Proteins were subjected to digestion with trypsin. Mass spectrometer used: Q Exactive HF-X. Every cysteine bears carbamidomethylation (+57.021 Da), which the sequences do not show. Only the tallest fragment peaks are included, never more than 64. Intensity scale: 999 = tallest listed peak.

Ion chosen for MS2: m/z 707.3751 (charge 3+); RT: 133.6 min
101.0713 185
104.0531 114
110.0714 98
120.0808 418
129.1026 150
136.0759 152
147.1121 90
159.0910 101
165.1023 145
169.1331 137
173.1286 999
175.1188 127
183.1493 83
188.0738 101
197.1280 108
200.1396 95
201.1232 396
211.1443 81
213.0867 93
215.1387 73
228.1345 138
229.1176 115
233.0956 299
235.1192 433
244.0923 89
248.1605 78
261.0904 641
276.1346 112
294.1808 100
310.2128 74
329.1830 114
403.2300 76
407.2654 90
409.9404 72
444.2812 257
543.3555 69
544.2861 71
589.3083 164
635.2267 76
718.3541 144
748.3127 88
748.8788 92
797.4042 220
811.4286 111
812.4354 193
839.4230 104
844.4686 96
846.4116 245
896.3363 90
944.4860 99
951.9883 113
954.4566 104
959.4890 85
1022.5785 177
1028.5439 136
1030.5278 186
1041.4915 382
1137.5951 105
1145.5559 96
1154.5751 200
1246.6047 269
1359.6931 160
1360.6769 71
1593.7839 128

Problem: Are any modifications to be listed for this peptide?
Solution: No modifications to list.

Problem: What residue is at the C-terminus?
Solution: It is arginine (R).

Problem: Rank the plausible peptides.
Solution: TVQVVPHITDAIQEWVER
Probability: 0.99

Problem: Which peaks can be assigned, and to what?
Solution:
- 173.1286: a2
- 201.1232: b2
- 1246.6047: y10
- 846.4116: y6
- 797.4042: y13++
- 1030.5278: y8
- 101.0713: Q immonium
- 589.3083: y4
- 1359.6931: y11
- 718.3541: y5
- 175.1188: y1
- 329.1830: b3
- 951.9883: y16-NH3++
- 159.0910: W immonium
- 110.0714: H immonium
- 1145.5559: y9
- 748.8788: y12++
- 959.4890: y7
- 403.2300: y3

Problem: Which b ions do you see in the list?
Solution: b2 and b3.

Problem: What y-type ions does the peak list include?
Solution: y1, y3, y4, y5, y6, y7, y8, y9, y10, y11, y12 and y13.

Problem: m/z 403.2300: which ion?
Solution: m/z 403.2300 is labelled y3, which refers to the last 3 residues (VER), charge 1+.

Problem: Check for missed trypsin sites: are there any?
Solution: The peptide contains none.